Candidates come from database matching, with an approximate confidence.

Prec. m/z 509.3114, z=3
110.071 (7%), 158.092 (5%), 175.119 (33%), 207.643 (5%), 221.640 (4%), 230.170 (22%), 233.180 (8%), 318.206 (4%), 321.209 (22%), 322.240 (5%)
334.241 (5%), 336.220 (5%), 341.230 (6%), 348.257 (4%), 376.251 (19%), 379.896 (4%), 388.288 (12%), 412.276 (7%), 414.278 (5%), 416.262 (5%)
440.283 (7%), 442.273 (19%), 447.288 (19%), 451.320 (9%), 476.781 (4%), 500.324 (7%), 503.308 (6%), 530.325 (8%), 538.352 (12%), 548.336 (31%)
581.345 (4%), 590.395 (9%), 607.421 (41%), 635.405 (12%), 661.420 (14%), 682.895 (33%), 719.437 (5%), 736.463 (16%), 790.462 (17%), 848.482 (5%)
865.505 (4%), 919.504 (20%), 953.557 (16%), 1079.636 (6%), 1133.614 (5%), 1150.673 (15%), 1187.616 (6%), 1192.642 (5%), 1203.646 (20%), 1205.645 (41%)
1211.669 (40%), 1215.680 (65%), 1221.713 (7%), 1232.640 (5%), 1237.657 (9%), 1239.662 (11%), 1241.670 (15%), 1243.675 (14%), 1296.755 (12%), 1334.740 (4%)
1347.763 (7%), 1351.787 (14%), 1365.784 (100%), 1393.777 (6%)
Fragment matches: 175.119: y1 +R | 607.421: y2 +K(tmtpro) | 736.463: y3 +E | 865.505: y4 +E | 1079.636: y6 +TL | 1150.673: y7 +A | 376.251: b1 +(tmtpro)-A | 447.288: b2 +A | 548.336: b3 +T | 661.420: b4 +L | 790.462: b5 +E | 919.504: b6 +E | 158.092: y1-NH3 | 590.395: y2-NH3 | 719.437: y3-NH3 | 848.482: y4-NH3 | 530.325: b3-H2O | 348.257: a1 | 503.308: p-H2O^3
Candidate sequences:
1) (tmtpro)-AATLEEK(tmtpro)R	0.99
Mods: a TMTpro tag on the N-terminus and a TMTpro tag on K7
Formula: C54[13C]14H118N14[15N]4O20
Theoretical neutral mass: 1524.9121 Da
Mass error: +0.2 ppm
Backbone bonds with an ion: 7 of 7
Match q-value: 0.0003
Protein match: Myosin-14 (Myh14, Q6URW6)
Protein's organism: Mus musculus

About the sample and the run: Sample: Mus musculus. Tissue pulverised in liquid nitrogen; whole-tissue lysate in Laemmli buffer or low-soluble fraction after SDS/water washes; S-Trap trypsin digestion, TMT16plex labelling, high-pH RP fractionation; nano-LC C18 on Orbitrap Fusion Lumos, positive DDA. Protease used: trypsin. MS instrument: Orbitrap Fusion Lumos.